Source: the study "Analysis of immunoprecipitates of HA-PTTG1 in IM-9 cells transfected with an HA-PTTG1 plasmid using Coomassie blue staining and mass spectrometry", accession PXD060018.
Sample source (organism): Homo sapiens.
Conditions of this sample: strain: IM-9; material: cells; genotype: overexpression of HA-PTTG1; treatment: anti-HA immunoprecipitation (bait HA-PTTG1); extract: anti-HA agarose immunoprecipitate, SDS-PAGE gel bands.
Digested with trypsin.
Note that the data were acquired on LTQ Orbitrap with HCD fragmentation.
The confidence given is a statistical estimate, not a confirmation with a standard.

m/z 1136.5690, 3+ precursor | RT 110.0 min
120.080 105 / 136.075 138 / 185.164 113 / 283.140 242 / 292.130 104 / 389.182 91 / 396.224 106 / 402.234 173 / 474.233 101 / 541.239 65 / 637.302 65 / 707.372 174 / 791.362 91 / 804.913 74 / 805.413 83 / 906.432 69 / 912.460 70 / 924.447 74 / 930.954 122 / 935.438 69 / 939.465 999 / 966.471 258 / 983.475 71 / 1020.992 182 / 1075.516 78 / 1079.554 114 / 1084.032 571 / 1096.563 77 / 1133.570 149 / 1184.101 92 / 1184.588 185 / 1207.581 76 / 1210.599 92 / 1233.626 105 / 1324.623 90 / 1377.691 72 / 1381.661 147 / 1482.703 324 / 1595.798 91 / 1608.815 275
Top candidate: SGFYSLSSLVTVPSSTWPSQTVIC(+57.02)NVAHPASK
Conf.: 90%
Molecular formula: C152H235N39O48S
Theoretical neutral mass: 3406.6867 Da
Explained intensity: 54%
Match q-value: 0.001
Order not shown by the fragments: S1-F3, Y4-L9, P13-W17, P18-V22, C24-H28, P29-K32
Peak annotations: 939.465 [y17-H2O 2+], 1084.032 [y20 2+], 1608.815 [y15], 402.234 [y4], 1133.570 [y21 2+], 136.075 [immonium Y], 1233.626 [y23 2+], 120.080 [immonium F], 292.130 [b3], 1184.101 [y22 2+], 1595.798 [b16-H2O], 805.413 [y15 2+ 13C], 1075.516 [y20-NH3 2+], 1096.563 [y10], 924.447 [b9-H2O], 804.913 [y15 2+], 983.475 [y9], 637.302 [b6-H2O]